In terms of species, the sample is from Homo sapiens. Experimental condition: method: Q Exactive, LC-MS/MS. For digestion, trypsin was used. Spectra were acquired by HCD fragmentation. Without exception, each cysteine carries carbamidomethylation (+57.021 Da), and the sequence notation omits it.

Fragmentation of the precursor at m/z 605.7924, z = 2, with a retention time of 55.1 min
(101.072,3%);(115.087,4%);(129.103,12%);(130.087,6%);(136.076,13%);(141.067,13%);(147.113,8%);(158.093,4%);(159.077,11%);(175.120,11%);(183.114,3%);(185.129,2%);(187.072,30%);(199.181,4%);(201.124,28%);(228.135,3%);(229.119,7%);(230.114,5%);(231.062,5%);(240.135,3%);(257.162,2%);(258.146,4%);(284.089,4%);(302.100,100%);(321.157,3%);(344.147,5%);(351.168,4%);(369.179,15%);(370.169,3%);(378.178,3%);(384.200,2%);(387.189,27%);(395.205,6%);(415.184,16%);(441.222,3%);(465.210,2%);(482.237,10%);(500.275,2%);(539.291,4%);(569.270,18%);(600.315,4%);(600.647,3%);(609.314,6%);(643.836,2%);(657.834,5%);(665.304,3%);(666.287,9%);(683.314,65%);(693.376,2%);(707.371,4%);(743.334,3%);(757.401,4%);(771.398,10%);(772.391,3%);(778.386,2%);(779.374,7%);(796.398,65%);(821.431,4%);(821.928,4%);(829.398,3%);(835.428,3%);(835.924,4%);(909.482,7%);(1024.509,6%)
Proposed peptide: ADDIINSSGYR (prob. 0.70); else AN(deam)DIINSSGYR (prob. 0.20)
Observed mass: 1209.570 Da
Ion assignments, assuming the first: imm Y at 136.076 | y1-NH3 at 158.093 | a2 at 159.077 | y1 at 175.120 | b2 at 187.072 | int. DI-CO at 201.124 | int. IN at 228.135 | int. DI at 229.119 | int. DD at 231.062 | b3-H2O at 284.089 | b3 at 302.100 | y2-NH3 at 321.157 | int. DDI at 344.147 | y3-NH3 at 378.178 | a4 at 387.189 | y3 at 395.205 | b4 at 415.184 | y4-NH3 at 465.210 | y4 at 482.237 | y5 at 569.270 | y6-H2O at 665.304 | y6-NH3 at 666.287 | y6 at 683.314 | y7-H2O at 778.386 | y7-NH3 at 779.374 | y7 at 796.398 | y8 at 909.482 | y9 at 1024.509